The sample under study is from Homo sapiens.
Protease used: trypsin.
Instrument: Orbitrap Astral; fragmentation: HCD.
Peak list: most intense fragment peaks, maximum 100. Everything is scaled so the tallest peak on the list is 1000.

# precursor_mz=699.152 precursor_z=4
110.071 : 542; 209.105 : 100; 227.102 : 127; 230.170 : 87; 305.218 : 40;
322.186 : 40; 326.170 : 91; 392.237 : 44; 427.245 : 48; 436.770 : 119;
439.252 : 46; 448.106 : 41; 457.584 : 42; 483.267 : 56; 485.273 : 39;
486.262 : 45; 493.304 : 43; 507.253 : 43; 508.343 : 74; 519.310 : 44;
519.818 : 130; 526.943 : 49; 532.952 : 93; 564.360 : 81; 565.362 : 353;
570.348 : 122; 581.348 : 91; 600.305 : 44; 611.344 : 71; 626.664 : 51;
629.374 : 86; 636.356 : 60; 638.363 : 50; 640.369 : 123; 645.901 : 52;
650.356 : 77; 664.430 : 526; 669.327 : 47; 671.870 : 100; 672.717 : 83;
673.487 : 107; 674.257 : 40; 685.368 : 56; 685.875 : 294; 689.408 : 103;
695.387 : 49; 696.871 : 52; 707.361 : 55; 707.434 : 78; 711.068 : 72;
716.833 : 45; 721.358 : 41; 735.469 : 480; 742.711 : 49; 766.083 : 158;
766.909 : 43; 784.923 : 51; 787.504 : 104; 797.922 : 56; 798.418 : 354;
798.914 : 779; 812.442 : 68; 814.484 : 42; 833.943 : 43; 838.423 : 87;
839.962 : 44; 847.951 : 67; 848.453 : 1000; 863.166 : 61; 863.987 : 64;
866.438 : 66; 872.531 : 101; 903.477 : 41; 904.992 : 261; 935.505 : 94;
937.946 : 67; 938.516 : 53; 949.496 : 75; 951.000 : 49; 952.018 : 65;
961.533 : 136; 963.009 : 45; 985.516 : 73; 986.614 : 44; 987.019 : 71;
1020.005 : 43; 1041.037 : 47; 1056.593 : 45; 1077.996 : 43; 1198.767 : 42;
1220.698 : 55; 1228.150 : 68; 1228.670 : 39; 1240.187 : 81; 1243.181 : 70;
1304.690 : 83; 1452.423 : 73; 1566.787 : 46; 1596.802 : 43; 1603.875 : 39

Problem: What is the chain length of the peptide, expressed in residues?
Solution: 17 residues.

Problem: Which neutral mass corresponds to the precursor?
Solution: 2792.579 Da, obtained as 4 × (m/z − 1.00728).

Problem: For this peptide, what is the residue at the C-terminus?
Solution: Lysine [K].

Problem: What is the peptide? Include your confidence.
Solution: (+304.21)-K(+304.21)WDTC(+57.02)APEVILHAVGGK(+304.21)
Assignment confidence: 99%

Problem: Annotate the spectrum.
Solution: y(2) 508.343 | y(3) 565.362 | y(4) 664.430 | y(5) 735.469 | y(6) 872.531 | y(6)++ 436.770 | y(7)++ 493.304 | b(3)++ 519.818 | b(4)++ 570.348 | b(5)++ 650.356 | b(6)++ 685.875 | b(8)++ 798.914 | b(9)++ 848.453 | b(10)++ 904.992 | b(11)++ 961.533 | b(13)-H2O++ 1056.593 | internal HA 209.105 | internal PE 227.102 | internal LHA 322.186 | internal PEV 326.170 | internal PEVI 439.252 | immonium H 110.071

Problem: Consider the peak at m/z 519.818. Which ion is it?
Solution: The peak at m/z 519.818 comes from b(3)++, that is, the first 3 residues (KWD), charge 2+.

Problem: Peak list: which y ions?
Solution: y2, y3, y4, y5, y6 and y7.